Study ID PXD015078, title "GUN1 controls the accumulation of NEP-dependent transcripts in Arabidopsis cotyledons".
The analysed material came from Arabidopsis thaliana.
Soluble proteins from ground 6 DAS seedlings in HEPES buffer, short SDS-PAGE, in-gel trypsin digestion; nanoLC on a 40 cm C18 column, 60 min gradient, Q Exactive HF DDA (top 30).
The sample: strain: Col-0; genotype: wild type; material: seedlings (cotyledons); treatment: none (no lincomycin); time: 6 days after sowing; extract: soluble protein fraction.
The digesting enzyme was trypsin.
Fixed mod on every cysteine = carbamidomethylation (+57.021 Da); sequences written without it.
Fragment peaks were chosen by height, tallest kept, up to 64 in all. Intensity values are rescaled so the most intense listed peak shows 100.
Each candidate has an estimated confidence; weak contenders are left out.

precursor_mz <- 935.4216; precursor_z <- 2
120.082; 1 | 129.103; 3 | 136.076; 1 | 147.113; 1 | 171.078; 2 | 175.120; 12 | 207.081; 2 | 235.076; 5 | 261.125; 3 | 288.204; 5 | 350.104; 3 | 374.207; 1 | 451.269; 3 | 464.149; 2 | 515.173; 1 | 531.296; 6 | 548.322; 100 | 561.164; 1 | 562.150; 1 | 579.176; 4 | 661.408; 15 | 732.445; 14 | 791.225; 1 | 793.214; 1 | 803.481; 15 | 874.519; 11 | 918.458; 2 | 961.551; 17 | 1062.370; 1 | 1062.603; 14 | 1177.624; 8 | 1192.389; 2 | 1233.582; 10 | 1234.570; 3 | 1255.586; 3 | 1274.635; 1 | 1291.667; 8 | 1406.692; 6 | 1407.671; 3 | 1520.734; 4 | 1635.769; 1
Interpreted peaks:
ion	m/z
y4	548.322
y9	961.551
y7	803.481
y5	661.408
y10	1062.603
y6	732.445
y1	175.120
y8	874.519
y12	1291.667
y11	1177.624
y13	1406.692
y4-NH3	531.296
b2	235.076
y2	288.204
b5	579.176
y14	1520.734
b3	350.104
y3	451.269
internal-PY	261.125
b4	464.149
a2	207.081
b2-CH4SO	171.078
imm(Y)	136.076
y15	1635.769
y12-NH3	1274.635
b7-NH3	791.225
b5-NH3	562.150
internal-IPY	374.207
b5-H2O	561.164
b5-CH4SO	515.173
Match: M[+15.9949]SDNDNDTSAAAIPYIR (very high, 99%)
PTMs: oxidation on M1
Chemical formula: C76H120N22O31S
Theoretical neutral mass: 1868.8211 Da
Mass error: +4.1 ppm
Intensity explained: 89%
Cleavages seen: 15 of 16
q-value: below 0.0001
Residues the ladder does not order: M1-S2